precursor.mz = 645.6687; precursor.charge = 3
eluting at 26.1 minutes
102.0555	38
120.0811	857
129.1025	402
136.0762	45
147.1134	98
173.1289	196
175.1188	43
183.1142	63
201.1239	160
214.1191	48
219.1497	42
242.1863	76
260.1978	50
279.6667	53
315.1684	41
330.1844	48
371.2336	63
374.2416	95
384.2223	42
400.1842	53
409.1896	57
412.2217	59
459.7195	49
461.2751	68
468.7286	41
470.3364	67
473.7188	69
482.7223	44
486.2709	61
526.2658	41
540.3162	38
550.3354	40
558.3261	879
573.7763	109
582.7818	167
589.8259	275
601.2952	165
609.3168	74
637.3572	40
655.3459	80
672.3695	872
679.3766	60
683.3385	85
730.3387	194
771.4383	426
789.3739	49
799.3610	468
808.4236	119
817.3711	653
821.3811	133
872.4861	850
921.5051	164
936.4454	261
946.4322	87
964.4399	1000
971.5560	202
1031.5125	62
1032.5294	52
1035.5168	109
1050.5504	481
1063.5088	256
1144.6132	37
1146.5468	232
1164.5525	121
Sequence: TRIDDESFVTVNPSGGLK
How sure: 99%
Next best: none
Error: +5.0 ppm; Matched intensity: 82%; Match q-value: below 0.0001; Source protein: Acetyl-CoA C-acetyltransferase (MMP1212, Q6LXY2); Location: 315-332; Organism: Methanococcus maripaludis; Residues whose order the peaks leave open: T1-D4
Ions assigned:
m/z 147.11: y1
m/z 260.20: y2
m/z 374.24: y4
m/z 461.28: y5
m/z 558.33: y6
m/z 279.67: y6²⁺
m/z 672.37: y7
m/z 771.44: y8
m/z 872.49: y9
m/z 971.56: y10
m/z 486.27: b4
m/z 601.30: b5
m/z 730.34: b6
m/z 817.37: b7
m/z 409.19: b7²⁺
m/z 964.44: b8
m/z 482.72: b8²⁺
m/z 1063.51: b9
m/z 1164.55: b10
m/z 582.78: b10²⁺
m/z 129.10: y1-H2O
m/z 540.32: y6-H2O
m/z 655.35: y7-NH3
m/z 799.36: b7-H2O
m/z 400.18: b7-H2O²⁺
m/z 946.43: b8-H2O
m/z 473.72: b8-H2O²⁺
m/z 1146.55: b10-H2O
m/z 573.78: b10-H2O²⁺
m/z 789.37: a7
m/z 936.45: a8
m/z 1035.52: a9
m/z 173.13: int. VT-CO
m/z 183.11: int. VT-H2O
m/z 201.12: int. VT
m/z 214.12: int. VN
m/z 315.17: int. TVN
m/z 412.22: int. TVNP
m/z 102.06: immonium E
m/z 120.08: immonium F
Looks chimeric with: IKELEEYVLR/2 at m/z 646.37, with y1 175.12, b2 242.19, y4 550.34, y5 679.38, y6 808.42, y7 921.51, y8 1050.55

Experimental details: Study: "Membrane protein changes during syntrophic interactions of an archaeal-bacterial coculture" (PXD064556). Species listed for the study: Nitratidesulfovibrio vulgaris str. Hildenborough and Methanococcus maripaludis S2. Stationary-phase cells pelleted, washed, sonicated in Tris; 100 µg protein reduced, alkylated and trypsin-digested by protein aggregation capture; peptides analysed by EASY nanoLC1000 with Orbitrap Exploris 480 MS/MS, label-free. Sample details: treatment: monoculture; material: whole cells; medium: CCMA medium, anaerobic, 37 °C; time: stationary phase. Enzyme: trypsin. Note that the data were acquired on Orbitrap Exploris 480 with HCD fragmentation.